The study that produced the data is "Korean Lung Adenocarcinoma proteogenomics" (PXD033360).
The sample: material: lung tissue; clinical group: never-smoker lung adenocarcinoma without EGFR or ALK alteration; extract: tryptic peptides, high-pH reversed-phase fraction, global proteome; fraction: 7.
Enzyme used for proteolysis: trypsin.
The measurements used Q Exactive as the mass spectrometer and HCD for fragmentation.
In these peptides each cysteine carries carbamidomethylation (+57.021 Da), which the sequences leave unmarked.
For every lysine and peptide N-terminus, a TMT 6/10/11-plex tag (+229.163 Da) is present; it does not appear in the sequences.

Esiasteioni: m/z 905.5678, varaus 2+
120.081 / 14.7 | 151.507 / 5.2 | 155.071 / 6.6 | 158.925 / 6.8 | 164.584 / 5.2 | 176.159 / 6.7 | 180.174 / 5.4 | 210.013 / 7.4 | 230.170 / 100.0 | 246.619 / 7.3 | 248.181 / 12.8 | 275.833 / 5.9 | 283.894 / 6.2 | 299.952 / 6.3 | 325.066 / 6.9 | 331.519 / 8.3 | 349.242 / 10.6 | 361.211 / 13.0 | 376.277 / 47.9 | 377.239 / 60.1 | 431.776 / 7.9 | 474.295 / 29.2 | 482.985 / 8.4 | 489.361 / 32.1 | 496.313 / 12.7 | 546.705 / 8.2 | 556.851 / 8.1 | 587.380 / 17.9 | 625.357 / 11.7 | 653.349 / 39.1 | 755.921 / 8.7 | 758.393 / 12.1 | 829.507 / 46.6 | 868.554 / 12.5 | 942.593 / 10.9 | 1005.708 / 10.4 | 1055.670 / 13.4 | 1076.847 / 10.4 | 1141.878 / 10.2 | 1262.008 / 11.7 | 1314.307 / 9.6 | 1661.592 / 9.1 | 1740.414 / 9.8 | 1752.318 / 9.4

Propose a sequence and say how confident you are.
MLLLEILHEIK (0.99)

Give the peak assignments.
376.277 = y1; 489.361 = y2; 868.554 = y5; 361.211 = b1; 474.295 = b2; 587.380 = b3; 829.507 = b5; 942.593 = b6; 1055.670 = b7; 230.170 = tag ion

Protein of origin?
ERO1-like protein alpha (ERO1A, Q96HE7), residues 342 to 352.